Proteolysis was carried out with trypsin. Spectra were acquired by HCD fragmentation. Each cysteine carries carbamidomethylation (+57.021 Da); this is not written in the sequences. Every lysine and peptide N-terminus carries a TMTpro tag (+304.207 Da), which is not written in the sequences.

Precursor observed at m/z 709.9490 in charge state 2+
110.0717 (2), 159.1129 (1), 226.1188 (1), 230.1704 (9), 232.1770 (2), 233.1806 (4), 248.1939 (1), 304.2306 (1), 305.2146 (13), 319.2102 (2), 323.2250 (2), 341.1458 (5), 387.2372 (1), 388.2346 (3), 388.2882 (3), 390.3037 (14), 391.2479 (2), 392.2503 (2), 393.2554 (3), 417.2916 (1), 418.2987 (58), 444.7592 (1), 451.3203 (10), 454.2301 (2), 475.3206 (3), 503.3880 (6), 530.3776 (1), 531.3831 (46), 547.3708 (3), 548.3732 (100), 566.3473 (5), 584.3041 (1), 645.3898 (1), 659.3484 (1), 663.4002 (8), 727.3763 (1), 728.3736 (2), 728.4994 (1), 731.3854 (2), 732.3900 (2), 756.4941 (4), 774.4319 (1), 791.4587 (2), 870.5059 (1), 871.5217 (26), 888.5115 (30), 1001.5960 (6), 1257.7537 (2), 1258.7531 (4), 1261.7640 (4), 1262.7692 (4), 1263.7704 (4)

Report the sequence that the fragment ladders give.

The neutral mass calculated from the precursor m/z 709.9490 and charge 2+ is 1417.883 Da.

The y ladder begins at 19.018 (water plus a proton) and is read from the C-terminus:
y1 451.3203: +432.3025 = K(+304.21)
y2 548.3732: +97.0529 = P
y3 663.4002: +115.0270 = D
y4 791.4587: +128.0585 = Q
y5 888.5115: +97.0528 = P
y6 1001.5960: +113.0845 = L/I
Subtracting the last y ion from MH+: 417.29 = L/I with the terminal +304.21

b series read N-terminus first; origin at a proton (1.007):
b1 418.2987: +417.2914 = L/I with the terminal +304.21
b2 531.3831: +113.0844 = L/I
b4 756.4941: +225.1110 = possibly P + Q (order not shown)
b5 871.5217: +115.0276 = D
Remainder from the last b ion to MH+ minus water: 529.36 = possibly K(+304.21) + P (order not shown)

LLPQDPK, calculated mass 1417.879 Da, is the peptide that was matched. The steps do not tell L from I, so the letters chosen there are not shown by the ladders.

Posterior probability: 99%
Matched peaks:
451.3203	y1
548.3732	y2
663.4002	y3
791.4587	y4
888.5115	y5
444.7592	y5 2+
1001.5960	y6
418.2987	b1
531.3831	b2
756.4941	b4
871.5217	b5
645.3898	y3-H2O
774.4319	y4-NH3
870.5059	y5-H2O
390.3037	a1
503.3880	a2
728.4994	a4
226.1188	int. PQ
341.1458	int. PQD
454.2301	int. LPQD
305.2146	intact tag